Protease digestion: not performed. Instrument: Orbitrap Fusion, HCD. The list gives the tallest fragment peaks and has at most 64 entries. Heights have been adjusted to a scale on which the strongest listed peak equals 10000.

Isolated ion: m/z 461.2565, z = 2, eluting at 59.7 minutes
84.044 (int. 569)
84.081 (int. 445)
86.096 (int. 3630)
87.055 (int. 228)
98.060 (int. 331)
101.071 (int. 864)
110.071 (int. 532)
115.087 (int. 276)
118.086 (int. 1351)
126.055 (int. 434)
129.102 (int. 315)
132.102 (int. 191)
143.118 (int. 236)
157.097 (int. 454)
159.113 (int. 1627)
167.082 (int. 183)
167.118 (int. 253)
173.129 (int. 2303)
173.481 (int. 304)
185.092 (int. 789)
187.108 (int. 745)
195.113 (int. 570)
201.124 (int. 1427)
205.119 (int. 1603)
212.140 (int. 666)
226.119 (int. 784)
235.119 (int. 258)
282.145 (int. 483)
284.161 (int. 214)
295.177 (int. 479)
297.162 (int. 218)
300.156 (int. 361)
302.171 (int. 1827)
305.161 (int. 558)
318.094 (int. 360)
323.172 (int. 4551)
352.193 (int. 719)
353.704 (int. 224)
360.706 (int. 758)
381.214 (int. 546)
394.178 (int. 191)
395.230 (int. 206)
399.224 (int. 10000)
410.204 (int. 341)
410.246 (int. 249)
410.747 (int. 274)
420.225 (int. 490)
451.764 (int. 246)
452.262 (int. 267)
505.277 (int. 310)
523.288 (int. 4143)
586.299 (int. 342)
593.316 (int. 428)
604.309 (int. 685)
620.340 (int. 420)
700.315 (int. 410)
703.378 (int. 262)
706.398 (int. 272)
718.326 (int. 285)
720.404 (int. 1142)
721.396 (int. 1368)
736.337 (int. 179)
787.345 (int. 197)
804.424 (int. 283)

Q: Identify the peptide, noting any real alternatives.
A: ISPPQPPSV (confidence 0.99)

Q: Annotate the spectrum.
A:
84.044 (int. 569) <imm Q-NH3>
84.081 (int. 445) <none>
86.096 (int. 3630) <imm L/I>
87.055 (int. 228) <none>
98.060 (int. 331) <none>
101.071 (int. 864) <imm Q>
110.071 (int. 532) <none>
115.087 (int. 276) <none>
118.086 (int. 1351) <y1>
126.055 (int. 434) <none>
129.102 (int. 315) <none>
132.102 (int. 191) <none>
143.118 (int. 236) <none>
157.097 (int. 454) <internal-SP-CO>
159.113 (int. 1627) <none>
167.082 (int. 183) <internal-SP-H2O>
167.118 (int. 253) <internal-PP-CO>
173.129 (int. 2303) <a2>
173.481 (int. 304) <none>
185.092 (int. 789) <internal-SP>
187.108 (int. 745) <y2-H2O>
195.113 (int. 570) <internal-PP>
201.124 (int. 1427) <b2>
205.119 (int. 1603) <y2>
212.140 (int. 666) <none>
226.119 (int. 784) <internal-PQ>
235.119 (int. 258) <none>
282.145 (int. 483) <internal-SPP>
284.161 (int. 214) <y3-H2O>
295.177 (int. 479) <none>
297.162 (int. 218) <none>
300.156 (int. 361) <none>
302.171 (int. 1827) <y3>
305.161 (int. 558) <none>
318.094 (int. 360) <none>
323.172 (int. 4551) <internal-PPQ>
352.193 (int. 719) <none>
353.704 (int. 224) <none>
360.706 (int. 758) <none>
381.214 (int. 546) <y4-H2O>
394.178 (int. 191) <none>
395.230 (int. 206) <b4>
399.224 (int. 10000) <y4>
410.204 (int. 341) <internal-SPPQ>
410.246 (int. 249) <none>
410.747 (int. 274) <none>
420.225 (int. 490) <internal-PPQP>
451.764 (int. 246) <none>
452.262 (int. 267) <none>
505.277 (int. 310) <b5-H2O>
523.288 (int. 4143) <b5>
586.299 (int. 342) <none>
593.316 (int. 428) <none>
604.309 (int. 685) <internal-PPQPPS>
620.340 (int. 420) <b6>
700.315 (int. 410) <none>
703.378 (int. 262) <y7-H2O>
706.398 (int. 272) <none>
718.326 (int. 285) <none>
720.404 (int. 1142) <none>
721.396 (int. 1368) <y7>
736.337 (int. 179) <none>
787.345 (int. 197) <none>
804.424 (int. 283) <b8>